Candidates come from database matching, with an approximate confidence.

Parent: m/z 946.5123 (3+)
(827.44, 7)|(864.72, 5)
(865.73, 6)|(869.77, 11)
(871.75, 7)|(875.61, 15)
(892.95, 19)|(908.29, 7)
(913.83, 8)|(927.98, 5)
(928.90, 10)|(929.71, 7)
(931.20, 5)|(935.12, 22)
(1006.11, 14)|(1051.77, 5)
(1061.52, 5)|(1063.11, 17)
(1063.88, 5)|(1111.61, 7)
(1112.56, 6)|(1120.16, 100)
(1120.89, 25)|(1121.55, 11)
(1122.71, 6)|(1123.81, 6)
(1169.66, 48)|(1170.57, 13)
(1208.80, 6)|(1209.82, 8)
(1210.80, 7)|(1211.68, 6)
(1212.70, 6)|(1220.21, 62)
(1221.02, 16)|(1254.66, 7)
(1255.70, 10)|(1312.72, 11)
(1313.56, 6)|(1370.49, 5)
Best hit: VDGGATVNNLLMQIQADLLGTDVVRPK (prob. 60%)
Precursor neutral mass: 2836.515 Da
Fragment matches:
b22++: 1120.89
y16++: 892.95

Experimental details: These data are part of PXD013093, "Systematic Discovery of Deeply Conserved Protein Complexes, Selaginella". Source organism: Selaginella moellendorffii. Experimental condition: run type: fraction series; material: green tissue; extract: native protein extract, size exclusion chromatography; fraction: SEC fraction 23. Digestion was done with trypsin. Instrument of acquisition: Orbitrap Fusion Lumos. Fragment masses are of low resolution, good to about 0.5 m/z.